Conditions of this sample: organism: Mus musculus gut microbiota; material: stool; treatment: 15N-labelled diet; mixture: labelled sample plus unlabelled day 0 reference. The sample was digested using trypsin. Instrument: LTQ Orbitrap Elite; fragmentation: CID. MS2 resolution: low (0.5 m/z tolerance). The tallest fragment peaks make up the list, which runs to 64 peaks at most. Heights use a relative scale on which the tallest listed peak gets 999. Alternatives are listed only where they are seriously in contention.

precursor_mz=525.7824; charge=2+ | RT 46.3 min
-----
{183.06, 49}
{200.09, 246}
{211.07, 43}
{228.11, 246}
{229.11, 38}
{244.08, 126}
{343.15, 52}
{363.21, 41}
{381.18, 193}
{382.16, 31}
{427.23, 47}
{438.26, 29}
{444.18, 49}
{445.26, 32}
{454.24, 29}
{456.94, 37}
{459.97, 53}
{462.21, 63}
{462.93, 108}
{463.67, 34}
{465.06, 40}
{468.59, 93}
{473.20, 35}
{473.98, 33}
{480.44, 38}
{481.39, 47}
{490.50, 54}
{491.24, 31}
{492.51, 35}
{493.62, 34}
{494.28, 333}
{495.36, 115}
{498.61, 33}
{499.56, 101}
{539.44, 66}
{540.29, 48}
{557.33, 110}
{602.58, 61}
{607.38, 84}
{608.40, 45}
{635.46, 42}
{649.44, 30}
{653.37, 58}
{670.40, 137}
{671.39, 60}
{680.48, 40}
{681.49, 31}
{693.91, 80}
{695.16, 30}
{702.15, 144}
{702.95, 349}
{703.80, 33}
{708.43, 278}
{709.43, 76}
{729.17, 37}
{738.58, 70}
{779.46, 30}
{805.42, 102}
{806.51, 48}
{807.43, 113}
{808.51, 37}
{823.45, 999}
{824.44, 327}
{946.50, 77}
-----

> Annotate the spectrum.
200.09 a2
211.07 b2-17
228.11 b2
244.08 y2
343.15 b3
363.21 y3-18
381.18 y3
382.16 y3 isotope
427.23 b4-17
444.18 b4
494.28 y4
495.36 y4 isotope
557.33 b5
607.38 y5
653.37 b6-17
670.40 b6
671.39 b6 isotope
708.43 y6
709.43 y6 isotope
779.46 a7
805.42 y7-18
807.43 b7
808.51 b7 isotope
823.45 y7
824.44 y7 isotope

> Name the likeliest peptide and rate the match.
  NLDTLLHPQ, probability 99%

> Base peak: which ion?
m/z 823.45: y7, the last 7 residues (DTLLHPQ), charge 1+.

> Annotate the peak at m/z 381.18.
The signal at m/z 381.18 is annotated y3: the last 3 residues (HPQ), charge 1+.

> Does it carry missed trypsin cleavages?
No site was missed.

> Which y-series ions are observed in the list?
y2, y3, y4, y5, y6 and y7.